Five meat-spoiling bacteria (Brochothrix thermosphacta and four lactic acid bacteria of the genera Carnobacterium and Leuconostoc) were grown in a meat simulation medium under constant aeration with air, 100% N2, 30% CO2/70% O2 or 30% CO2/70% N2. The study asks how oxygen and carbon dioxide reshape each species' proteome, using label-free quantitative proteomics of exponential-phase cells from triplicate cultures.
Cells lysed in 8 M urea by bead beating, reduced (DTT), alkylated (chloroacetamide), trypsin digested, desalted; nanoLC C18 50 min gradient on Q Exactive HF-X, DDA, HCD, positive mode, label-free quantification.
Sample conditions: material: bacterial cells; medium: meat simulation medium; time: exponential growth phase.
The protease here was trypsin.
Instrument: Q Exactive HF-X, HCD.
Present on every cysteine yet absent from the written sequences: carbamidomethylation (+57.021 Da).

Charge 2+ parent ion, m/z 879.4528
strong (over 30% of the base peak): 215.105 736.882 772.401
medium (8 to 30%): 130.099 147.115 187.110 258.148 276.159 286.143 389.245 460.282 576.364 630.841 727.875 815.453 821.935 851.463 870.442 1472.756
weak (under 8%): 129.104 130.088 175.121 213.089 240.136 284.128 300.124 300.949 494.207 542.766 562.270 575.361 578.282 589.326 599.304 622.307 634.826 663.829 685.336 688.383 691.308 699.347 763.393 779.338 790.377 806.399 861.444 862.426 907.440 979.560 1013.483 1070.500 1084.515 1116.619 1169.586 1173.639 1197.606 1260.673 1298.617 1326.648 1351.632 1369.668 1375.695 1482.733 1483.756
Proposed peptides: {"DVAPDSGHKYVEALEK": "99%"}
Chemical formula: C77H120N20O27; Calculated mass: 1756.8632 Da; Matched intensity: 77%; Protein match: 2,3-bisphosphoglycerate-independent phosphoglycerate mutase (gpmI, A0AAW9K1F3); Taxon: Carnobacterium maltaromaticum; Precursor neutral mass: 1756.891 Da; Residues the ladder does not order: none
Fragment assignments: y1-H2O = 129.104, y1-NH3 = 130.088, y1 = 147.115, a2 = 187.110, int(PD) = 213.089, b2 = 215.105, a3 = 258.148, y2 = 276.159, int(APD) = 284.128, b3 = 286.143, int(PDS) = 300.124, y3 = 389.245, y4 = 460.282, int(PDSGH) = 494.207, y5 = 589.326, int(PDSGHK) = 622.307, y11 2+ = 630.841, b13 2+ = 685.336, y13-H2O 2+ = 727.875, y13 2+ = 736.882, y14-H2O 2+ = 763.393, y14 2+ = 772.401, b8 = 779.338, b15 2+ = 806.399, y15 2+ = 821.935, y7 = 851.463, precursor-H2O 2+ = 870.442, b9 = 907.440, y8 = 979.560, b10 = 1070.500, y9 = 1116.619, y10 = 1173.639, y11 = 1260.673, b12 = 1298.617, y12 = 1375.695, y13 = 1472.756, b14 = 1482.733